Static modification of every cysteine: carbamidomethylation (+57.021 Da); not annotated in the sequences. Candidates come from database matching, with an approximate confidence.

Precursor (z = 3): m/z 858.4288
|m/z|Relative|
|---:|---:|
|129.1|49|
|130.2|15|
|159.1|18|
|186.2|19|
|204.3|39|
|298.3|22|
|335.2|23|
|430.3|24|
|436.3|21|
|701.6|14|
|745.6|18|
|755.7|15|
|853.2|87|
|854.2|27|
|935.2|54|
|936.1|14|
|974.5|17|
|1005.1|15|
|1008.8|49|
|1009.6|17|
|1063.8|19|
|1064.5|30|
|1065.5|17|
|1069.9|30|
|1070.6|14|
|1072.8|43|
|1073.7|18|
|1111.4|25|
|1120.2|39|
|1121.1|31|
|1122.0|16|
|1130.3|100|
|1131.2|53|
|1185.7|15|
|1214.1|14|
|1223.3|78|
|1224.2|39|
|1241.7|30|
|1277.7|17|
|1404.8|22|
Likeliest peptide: KWDQFYSEVLGRPTTLSETMGK (confidence 0.99)
PTMs: none; Molecular formula: C115H177N29O36S; Monoisotopic mass: 2572.2632 Da; Protein: UDP-glucuronosyltransferase 2B7 (UGT2B7, P16662); Location: 231-252; Residues whose order the peaks leave open: Y6-E8, V9-L10, G11-R12, P13-S17, G21-K22
What each peak is: 204.3 is y2; 335.2 is y3; 436.3 is y4; 1064.5 is y10; 1277.7 is y12; 745.6 is y14^2+; 935.2 is y17^2+; 1008.8 is y18^2+; 1072.8 is y19^2+; 1130.3 is y20^2+; 1223.3 is y21^2+; 430.3 is b3; 755.7 is b12^2+; 1005.1 is b17^2+; 1069.9 is b18^2+; 1120.2 is b19^2+; 1185.7 is b20^2+; 129.1 is y1-H2O; 186.2 is y2-H2O; 1063.8 is y19-H2O^2+; 298.3 is b2-NH3; 1111.4 is b19-H2O^2+; 1214.1 is b21^2+ or y21-H2O^2+; 159.1 is imm(W); 1065.5 is y10 iso1

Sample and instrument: The analysed material came from Homo sapiens. Proteolysis: trypsin. Mass spectrometer: Orbitrap Fusion. Fragmentation method: HCD. Fragments were measured at unit resolution, so match them within 0.5 m/z.